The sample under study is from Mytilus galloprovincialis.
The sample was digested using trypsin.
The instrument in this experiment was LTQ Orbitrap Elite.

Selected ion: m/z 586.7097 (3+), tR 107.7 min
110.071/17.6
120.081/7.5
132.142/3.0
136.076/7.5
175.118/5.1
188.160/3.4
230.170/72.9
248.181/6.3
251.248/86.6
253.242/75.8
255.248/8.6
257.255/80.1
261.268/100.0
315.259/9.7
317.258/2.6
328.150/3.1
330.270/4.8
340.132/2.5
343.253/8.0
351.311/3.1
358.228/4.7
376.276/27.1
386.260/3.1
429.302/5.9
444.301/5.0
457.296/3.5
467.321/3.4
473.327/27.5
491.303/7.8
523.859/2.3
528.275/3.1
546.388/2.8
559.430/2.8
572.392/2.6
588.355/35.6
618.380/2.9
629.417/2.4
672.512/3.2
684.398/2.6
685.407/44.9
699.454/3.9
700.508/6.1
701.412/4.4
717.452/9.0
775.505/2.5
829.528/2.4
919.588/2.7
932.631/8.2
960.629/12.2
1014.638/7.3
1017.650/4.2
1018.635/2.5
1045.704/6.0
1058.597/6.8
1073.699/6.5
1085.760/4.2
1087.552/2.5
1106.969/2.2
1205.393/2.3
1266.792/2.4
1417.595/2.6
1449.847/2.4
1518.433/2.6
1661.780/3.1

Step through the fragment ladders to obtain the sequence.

The precursor's neutral mass is 1757.107 Da, given m/z 586.7097 and charge 3+.

The y series is read from the C-terminus and starts from water plus a proton (19.018):
y1 376.276: +357.258 = K(+229.16)
y2 491.303: +115.027 = D
y3 588.355: +97.052 = P
y4 685.407: +97.052 = P
y? 1058.597: +373.190 = a gap, left open
MH+ exceeds the last y ion by 699.52, corresponding to a gap consistent with K(+229.16) + L/I, after taking off the terminal +229.16

The b series is read from the N-terminus and starts from a proton (1.007):
b1 343.253: +342.246 = L/I with the terminal +229.16
b2 700.508: +357.255 = K(+229.16)
b4 960.629: +260.121 = a gap consistent with L/I + M(+15.99), or P + Y
b5 1073.699: +113.070 = L/I

What the steps support is [+229.1629]-LK[+229.1629]{260.121}LPPDK[+229.1629]; they leave the rest open. Each L may be isoleucine.

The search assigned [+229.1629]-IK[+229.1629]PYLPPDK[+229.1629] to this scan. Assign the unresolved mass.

PY weighs 260.116, for the gap of 260.121.
Total: 1757.106 Da calculated, 1757.107 Da from the precursor.

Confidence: 0.99
Interpreted peaks: imm. Y = 136.076, whole tag = 230.170, a1+ = 315.259, b1+ = 343.253, y1+ = 376.276, y2+ = 491.303, y3+ = 588.355, internal K[+229.1629]PY = 618.380, a2+ = 672.512, y4+ = 685.407, b2+ = 700.508, a4+ = 932.631, b4+ = 960.629, y7+ = 1058.597, b5+ = 1073.699